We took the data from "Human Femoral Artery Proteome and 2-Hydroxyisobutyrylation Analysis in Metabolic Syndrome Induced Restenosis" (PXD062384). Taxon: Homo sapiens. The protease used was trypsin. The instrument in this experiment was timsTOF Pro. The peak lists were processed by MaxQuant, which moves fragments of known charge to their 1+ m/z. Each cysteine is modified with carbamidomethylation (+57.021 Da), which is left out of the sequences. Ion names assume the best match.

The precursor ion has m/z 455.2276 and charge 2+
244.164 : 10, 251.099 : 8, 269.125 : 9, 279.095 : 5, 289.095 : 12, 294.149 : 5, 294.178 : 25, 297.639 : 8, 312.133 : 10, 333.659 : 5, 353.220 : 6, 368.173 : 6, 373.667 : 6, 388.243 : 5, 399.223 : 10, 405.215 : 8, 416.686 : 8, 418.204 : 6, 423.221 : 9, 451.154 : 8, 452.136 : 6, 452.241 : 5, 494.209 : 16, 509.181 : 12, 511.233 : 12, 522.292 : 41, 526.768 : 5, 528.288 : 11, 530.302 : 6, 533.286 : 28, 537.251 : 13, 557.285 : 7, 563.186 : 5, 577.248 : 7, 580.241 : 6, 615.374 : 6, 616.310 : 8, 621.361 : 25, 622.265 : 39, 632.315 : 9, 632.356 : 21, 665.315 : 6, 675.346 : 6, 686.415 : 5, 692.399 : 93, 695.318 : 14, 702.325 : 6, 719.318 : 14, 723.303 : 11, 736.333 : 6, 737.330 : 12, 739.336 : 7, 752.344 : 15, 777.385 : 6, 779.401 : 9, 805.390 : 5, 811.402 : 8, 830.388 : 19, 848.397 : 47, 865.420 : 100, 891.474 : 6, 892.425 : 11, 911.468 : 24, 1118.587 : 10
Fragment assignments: 294.178: y2, 423.221: y3, 522.292: y4, 621.361: y5, 692.399: y6, 289.095: b3, 405.215: y3-H2O, 418.204: y7-NH3(2+), 399.223: int(AVVE)
Candidates:
#1 GCAVVEFK, probability 0.85
#2 another sequence or form, probability 0.15
Elemental formula: C40H64N10O12S; Backbone bonds with an ion: 5 of 7; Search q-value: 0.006; Protein match: Heterogeneous nuclear ribonucleoprotein M (HNRNPM, P52272); Residues: 113-120; Species: Homo sapiens; Order taken from the database: G1-C2, F7-K8